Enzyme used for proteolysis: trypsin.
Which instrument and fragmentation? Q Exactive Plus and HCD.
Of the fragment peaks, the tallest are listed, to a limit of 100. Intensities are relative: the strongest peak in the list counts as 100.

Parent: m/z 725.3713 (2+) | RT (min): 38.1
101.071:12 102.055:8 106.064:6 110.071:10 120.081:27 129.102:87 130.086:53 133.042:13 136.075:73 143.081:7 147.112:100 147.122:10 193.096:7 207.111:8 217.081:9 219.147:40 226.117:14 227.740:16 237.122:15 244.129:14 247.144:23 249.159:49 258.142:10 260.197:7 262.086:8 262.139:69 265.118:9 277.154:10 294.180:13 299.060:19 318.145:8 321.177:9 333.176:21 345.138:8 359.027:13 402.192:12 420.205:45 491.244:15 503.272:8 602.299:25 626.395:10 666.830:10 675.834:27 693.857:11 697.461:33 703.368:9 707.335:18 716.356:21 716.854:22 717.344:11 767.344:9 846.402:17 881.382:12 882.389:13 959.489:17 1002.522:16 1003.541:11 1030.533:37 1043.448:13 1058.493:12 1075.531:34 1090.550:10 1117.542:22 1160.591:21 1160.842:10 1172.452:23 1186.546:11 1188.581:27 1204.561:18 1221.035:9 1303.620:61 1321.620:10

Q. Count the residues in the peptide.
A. 13 residues long.

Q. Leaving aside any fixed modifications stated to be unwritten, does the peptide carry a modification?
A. Yes. Modification entry: deamidation on N12.

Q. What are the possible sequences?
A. VFQGEREIASAN[Deamidated]K (99%)

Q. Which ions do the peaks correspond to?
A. 101.071 [imm. Q], 102.055 [imm. E], 120.081 [imm. F], 129.102 [y1-H2O], 130.086 [y1-NH3], 147.112 [y1], 219.147 [a2], 244.129 [y2-H2O], 247.144 [b2], 262.139 [y2], 333.176 [y3], 345.138 [int ASAN[Deamidated]], 402.192 [y4-H2O], 420.205 [y4], 491.244 [y5], 602.299 [y11^2], 666.830 [y12-H2O^2], 675.834 [y12^2], 716.356 [precursor-H2O^2], 716.854 [precursor-NH3^2], 846.402 [b7], 959.489 [b8], 1030.533 [b9], 1075.531 [y10], 1303.620 [b12]

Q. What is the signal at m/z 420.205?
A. At m/z 420.205: y4, corresponding to the last 4 residues (SANK), charge 1+.

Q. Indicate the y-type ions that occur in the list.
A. y1, y2, y3, y4, y5, y10, y11 and y12.

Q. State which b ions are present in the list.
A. b2, b7, b8, b9 and b12.